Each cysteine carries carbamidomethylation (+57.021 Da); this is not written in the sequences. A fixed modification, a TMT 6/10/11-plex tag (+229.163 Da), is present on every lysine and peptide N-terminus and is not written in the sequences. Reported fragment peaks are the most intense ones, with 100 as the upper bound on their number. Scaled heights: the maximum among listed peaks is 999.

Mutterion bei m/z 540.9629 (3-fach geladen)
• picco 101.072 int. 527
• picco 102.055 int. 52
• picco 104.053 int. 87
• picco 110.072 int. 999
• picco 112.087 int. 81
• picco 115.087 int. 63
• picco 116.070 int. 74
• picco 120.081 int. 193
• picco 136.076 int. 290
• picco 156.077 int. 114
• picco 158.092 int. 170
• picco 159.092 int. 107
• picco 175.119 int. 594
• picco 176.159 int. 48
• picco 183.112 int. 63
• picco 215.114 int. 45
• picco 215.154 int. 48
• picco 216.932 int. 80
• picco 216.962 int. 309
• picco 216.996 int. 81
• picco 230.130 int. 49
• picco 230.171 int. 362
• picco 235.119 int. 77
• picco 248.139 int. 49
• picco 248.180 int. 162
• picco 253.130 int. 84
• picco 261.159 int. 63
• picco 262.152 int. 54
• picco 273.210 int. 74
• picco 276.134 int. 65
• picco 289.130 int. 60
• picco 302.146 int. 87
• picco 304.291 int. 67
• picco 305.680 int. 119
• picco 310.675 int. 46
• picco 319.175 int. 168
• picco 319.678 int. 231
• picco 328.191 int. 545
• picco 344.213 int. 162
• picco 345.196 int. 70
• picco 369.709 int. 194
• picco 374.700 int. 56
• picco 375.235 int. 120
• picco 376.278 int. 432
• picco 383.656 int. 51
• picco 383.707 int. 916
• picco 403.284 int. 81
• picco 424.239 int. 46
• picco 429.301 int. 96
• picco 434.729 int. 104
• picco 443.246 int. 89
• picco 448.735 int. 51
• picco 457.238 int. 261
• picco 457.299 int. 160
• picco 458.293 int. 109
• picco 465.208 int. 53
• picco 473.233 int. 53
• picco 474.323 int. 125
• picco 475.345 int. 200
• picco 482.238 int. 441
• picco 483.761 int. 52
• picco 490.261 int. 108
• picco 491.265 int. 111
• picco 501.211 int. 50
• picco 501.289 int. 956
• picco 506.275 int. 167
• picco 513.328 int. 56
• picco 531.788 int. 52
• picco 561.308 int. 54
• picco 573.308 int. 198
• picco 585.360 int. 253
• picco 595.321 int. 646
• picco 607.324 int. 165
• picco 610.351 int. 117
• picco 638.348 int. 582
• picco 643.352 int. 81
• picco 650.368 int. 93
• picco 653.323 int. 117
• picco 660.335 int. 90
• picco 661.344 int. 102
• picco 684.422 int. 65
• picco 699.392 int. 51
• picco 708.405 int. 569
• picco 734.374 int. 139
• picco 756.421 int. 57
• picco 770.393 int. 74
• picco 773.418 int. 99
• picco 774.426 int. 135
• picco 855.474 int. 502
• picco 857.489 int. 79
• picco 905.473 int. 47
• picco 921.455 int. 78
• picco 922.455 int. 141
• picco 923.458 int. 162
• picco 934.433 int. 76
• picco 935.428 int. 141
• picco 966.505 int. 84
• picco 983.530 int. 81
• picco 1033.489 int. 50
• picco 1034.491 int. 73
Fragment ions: 175.12 is y1; 319.18 is y3; 482.24 is y4; 595.32 is y5; 708.41 is y6; 855.47 is y7; 983.53 is y8; 501.29 is b3; 638.35 is b4; 319.68 is b4^2; 383.71 is b5^2; 457.24 is b6^2; 158.09 is y1-NH3; 215.11 is y2-NH3; 302.15 is y3-NH3; 465.21 is y4-NH3; 966.51 is y8-NH3; 483.76 is y8-NH3^2; 310.68 is b4-H2O^2; 374.70 is b5-H2O^2; 610.35 is a4; 248.14 is int. QF-CO; 261.16 is int. FL; 276.13 is int. QF; 101.07 is Q immonium; 110.07 is H immonium; 112.09 is R-NH3 immonium; 120.08 is F immonium; 136.08 is Y immonium; 230.17 is tag ion
Best match: VGDHQFLLYSGR (0.99)
Modified residues: only the fixed ones
Precursor error: +2.8 ppm
Intensity explained: 55%
Bonds covered: 8 of 11
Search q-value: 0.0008
Protein match: RIKEN cDNA 2510039O18 gene like (2510039O18Rikl, A0A8I5ZM35)
Residues: 239-250
Measured neutral mass: 1619.867 Da
Order not shown by the fragments: V1-D3, S10-G11

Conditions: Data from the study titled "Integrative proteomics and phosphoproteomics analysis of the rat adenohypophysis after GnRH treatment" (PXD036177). Organism of origin: Rattus norvegicus. Sample conditions: material: adenohypophysis; multiplexed conditions: negative control and GnRH (gonadorelin) treated. Digested with trypsin. Data were collected with HCD fragmentation on Q Exactive HF.